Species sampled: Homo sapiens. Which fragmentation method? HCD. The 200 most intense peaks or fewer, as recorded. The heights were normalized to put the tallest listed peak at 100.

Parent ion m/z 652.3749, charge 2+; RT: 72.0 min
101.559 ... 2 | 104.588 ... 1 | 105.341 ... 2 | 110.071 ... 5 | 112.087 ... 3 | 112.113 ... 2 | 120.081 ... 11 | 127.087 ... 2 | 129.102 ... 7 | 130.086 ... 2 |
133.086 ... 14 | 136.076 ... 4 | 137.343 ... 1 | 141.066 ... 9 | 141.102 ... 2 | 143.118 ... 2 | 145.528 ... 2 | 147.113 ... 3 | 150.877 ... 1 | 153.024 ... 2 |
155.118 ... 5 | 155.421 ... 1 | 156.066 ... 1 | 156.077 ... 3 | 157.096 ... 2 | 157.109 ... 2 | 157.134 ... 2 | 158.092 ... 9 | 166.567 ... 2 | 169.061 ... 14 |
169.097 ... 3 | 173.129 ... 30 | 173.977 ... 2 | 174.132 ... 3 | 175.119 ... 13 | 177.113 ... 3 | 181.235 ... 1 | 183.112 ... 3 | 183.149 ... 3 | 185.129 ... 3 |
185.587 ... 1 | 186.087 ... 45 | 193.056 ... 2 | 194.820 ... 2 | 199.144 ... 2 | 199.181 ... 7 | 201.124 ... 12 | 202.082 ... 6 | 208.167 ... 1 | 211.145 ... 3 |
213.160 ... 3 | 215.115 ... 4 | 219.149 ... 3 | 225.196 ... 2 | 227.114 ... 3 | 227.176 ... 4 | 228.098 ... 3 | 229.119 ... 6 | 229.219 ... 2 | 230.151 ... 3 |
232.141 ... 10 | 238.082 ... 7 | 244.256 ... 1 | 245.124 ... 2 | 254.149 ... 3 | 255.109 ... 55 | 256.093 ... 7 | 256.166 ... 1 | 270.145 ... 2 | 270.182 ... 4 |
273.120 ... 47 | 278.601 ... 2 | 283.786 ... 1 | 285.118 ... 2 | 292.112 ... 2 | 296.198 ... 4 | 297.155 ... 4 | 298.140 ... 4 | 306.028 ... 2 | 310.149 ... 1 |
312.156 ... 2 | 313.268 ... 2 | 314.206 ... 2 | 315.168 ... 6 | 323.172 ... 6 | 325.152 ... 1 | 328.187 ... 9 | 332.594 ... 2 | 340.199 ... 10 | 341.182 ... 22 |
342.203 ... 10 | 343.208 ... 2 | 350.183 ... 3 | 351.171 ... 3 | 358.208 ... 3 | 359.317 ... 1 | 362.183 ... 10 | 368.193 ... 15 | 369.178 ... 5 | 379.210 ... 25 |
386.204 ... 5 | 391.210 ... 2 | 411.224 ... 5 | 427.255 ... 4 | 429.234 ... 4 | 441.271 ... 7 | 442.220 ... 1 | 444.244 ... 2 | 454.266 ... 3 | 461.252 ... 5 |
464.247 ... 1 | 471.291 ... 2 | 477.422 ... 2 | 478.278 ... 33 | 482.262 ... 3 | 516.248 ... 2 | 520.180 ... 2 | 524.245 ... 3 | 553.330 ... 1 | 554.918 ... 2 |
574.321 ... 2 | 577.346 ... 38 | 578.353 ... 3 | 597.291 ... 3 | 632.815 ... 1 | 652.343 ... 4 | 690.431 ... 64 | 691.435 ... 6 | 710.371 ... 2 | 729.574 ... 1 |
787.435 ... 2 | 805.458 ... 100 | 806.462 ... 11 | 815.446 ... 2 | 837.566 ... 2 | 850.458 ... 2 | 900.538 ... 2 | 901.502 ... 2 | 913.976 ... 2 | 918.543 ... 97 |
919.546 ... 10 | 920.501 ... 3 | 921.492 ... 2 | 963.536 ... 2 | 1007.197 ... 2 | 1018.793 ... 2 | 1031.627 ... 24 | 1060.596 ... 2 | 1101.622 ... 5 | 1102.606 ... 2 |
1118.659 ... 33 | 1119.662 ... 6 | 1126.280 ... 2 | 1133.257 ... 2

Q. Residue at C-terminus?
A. That is arginine (R).

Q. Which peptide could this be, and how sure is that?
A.
#1 ANSLLDLVVFGR [0.99]

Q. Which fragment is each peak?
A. y(7) at 805.46; y(8) at 918.54; y(6) at 690.43; b(3)-H2O at 255.11; b(3) at 273.12; b(2) at 186.09; y(5) at 577.35; y(4) at 478.28; y(10) at 1118.66; SL-CO internal at 173.13; y(3) at 379.21; y(9) at 1031.63; b(4)-H2O at 368.19; b(2)-NH3 at 169.06; y(1) at 175.12; SL internal at 201.12; imm F at 120.08; y(7) isotope at 806.46; LLD internal at 342.20; y(8) isotope at 919.55; y(2) at 232.14; y(3)-NH3 at 362.18; a(2) at 158.09; DLV internal at 328.19; b(3)-NH3 at 256.09; LL-CO internal at 199.18; LDLV internal at 441.27; y(10) isotope at 1119.66; y(6) isotope at 691.44; LD internal at 229.12; NSL internal at 315.17; NS internal at 202.08; b(4) at 386.20; b(4)-NH3 at 369.18; y(4)-NH3 at 461.25; y(10)-NH3 at 1101.62; SLL-H2O internal at 296.20; LL internal at 227.18; DLVV internal at 427.26; y(2)-NH3 at 215.12; SLLD internal at 429.23; NSL-H2O internal at 297.16; b(5)-NH3 at 482.26; y(5) isotope at 578.35; SL-CO internal isotope at 174.13; a(4) at 358.21; LV internal at 213.16; b(6)-NH3 at 597.29; SL-H2O internal at 183.11; imm R-NH3 at 112.09; a(3) at 245.12; y(1)-H2O at 157.11; y(8)-H2O at 900.54; b(7)-NH3 at 710.37; SLL internal at 314.21; VV internal at 199.14; LLD internal isotope at 343.21

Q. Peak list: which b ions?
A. b2, b3 and b4.

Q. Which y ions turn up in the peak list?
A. y1, y2, y3, y4, y5, y6, y7, y8, y9 and y10.

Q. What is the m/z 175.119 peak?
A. The ion observed at m/z 175.119 is y(1). It represents the last residue (R), charge 1+.